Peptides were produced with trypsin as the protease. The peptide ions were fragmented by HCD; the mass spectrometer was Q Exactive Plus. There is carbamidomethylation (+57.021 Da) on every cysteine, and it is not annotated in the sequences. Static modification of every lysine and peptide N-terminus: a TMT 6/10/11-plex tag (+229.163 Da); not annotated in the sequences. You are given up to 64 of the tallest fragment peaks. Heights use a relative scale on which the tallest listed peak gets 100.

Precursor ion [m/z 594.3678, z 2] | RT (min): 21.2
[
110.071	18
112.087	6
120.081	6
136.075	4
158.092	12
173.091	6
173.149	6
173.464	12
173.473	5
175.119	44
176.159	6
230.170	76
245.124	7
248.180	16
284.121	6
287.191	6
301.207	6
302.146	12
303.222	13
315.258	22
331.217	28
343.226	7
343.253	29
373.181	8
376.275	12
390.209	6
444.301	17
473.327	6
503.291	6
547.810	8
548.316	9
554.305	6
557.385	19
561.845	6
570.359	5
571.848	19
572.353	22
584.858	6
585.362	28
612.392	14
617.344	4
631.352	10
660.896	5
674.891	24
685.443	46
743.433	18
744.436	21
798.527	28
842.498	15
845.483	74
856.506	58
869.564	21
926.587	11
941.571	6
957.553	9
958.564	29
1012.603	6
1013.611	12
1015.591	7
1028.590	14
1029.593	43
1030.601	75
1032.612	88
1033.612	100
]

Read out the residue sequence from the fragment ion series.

The precursor appears at m/z 594.3678 with charge 2+; its neutral mass is 1186.721 Da.

Series: y; read from: C-terminus; start: water plus a proton (19.018):
y1 175.119: +156.101 = R
y ion 390.209: +215.090 = a mass that would fit N + T, or Q + S
y ion 503.291: +113.082 = L/I
y ion 631.352: +128.061 = Q
y ion 744.436: +113.084 = L/I
y ion 845.483: +101.047 = T
From the final y ion to the full peptide (MH+): 342.25 = L/I with the terminal +229.16

Stepping through the b ions from the N-terminus, beginning from a proton (1.007):
b1 343.253: +342.246 = L/I with the terminal +229.16
b2 444.301: +101.048 = T
b3 557.385: +113.084 = L/I
b4 685.443: +128.058 = Q
b5 798.527: +113.084 = L/I
b6 869.564: +71.037 = A
b7 926.587: +57.023 = G
b8 1013.611: +87.024 = S
MH+ - H2O - last b ion: 156.11 = R

Assigned peptide ITIQLAGSR, theoretical mass 1186.724 Da. The masses do not tell L from I, so that choice is not read from the ladders.

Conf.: 0.99
Peaks accounted for: 175.119 (y(1)); 390.209 (y(4)); 503.291 (y(5)); 631.352 (y(6)); 744.436 (y(7)); 845.483 (y(8)); 343.253 (b(1)); 444.301 (b(2)); 557.385 (b(3)); 685.443 (b(4)); 798.527 (b(5)); 869.564 (b(6)); 926.587 (b(7)); 1013.611 (b(8)); 158.092 (y(1)-NH3); 245.124 (y(2)-NH3); 302.146 (y(3)-NH3); 373.181 (y(4)-NH3); 315.258 (a(1)); 585.362 (prec-H2O++); 112.087 (imm(R-NH3)); 230.170 (whole tag)
Probably mixed in: TPALMVVAR [z=2] - 612.392 (b(4)); 743.433 (b(5)); 842.498 (b(6)); 856.506 (y(8)); 941.571 (b(7)); 1012.603 (b(8))